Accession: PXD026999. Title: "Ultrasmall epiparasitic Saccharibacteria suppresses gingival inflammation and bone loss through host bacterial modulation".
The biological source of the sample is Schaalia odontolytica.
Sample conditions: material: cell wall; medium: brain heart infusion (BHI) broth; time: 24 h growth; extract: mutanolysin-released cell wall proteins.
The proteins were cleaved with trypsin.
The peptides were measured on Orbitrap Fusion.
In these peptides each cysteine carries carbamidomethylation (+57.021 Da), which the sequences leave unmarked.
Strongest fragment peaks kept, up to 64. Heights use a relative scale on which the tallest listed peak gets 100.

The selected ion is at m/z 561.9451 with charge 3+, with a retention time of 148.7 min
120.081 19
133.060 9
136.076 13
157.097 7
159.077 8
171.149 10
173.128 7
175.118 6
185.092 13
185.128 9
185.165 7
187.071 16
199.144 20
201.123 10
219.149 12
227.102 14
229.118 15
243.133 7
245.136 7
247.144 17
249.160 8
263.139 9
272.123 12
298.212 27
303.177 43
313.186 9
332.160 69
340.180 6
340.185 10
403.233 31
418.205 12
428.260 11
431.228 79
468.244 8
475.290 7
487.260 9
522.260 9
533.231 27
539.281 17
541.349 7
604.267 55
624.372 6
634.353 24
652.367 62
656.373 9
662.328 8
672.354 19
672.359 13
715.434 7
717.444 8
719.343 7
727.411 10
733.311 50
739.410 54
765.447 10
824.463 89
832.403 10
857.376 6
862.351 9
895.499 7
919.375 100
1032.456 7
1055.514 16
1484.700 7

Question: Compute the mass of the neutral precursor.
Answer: A neutral mass of 1682.813 Da follows from (m/z − 1.00728) × 3.

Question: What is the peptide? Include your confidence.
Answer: QIAPELIGEEADDQR (prob. 99%)

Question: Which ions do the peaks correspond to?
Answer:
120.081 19 unknown
133.060 9 unknown
136.076 13 unknown
157.097 7 unknown
159.077 8 unknown
171.149 10 unknown
173.128 7 unknown
175.118 6 y1
185.092 13 unknown
185.128 9 unknown
185.165 7 unknown
187.071 16 unknown
199.144 20 unknown
201.123 10 unknown
219.149 12 unknown
227.102 14 unknown
229.118 15 unknown
243.133 7 unknown
245.136 7 unknown
247.144 17 unknown
249.160 8 unknown
263.139 9 unknown
272.123 12 unknown
298.212 27 unknown
303.177 43 y2
313.186 9 b3
332.160 69 unknown
340.180 6 unknown
340.185 10 internal PEL
403.233 31 unknown
418.205 12 y3
428.260 11 unknown
431.228 79 unknown
468.244 8 unknown
475.290 7 unknown
487.260 9 unknown
522.260 9 b5-NH3
533.231 27 y4
539.281 17 b5
541.349 7 unknown
604.267 55 y5
624.372 6 a6
634.353 24 b6-H2O
652.367 62 b6
656.373 9 unknown
662.328 8 unknown
672.354 19 unknown
672.359 13 unknown
715.434 7 unknown
717.444 8 unknown
719.343 7 unknown
727.411 10 unknown
733.311 50 y6
739.410 54 unknown
765.447 10 b7
824.463 89 unknown
832.403 10 unknown
857.376 6 unknown
862.351 9 y7
895.499 7 unknown
919.375 100 y8
1032.456 7 y9
1055.514 16 unknown
1484.700 7 unknown

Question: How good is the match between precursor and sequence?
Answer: That is an error of +1.4 ppm, since the calculated m/z is 561.9443.

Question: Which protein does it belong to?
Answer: Enolase (eno, A0A2X0U5Q7), residues 95 to 109.

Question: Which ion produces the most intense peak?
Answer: You are looking at y8 at m/z 919.375, which corresponds to the last 8 residues (GEEADDQR), charge 1+.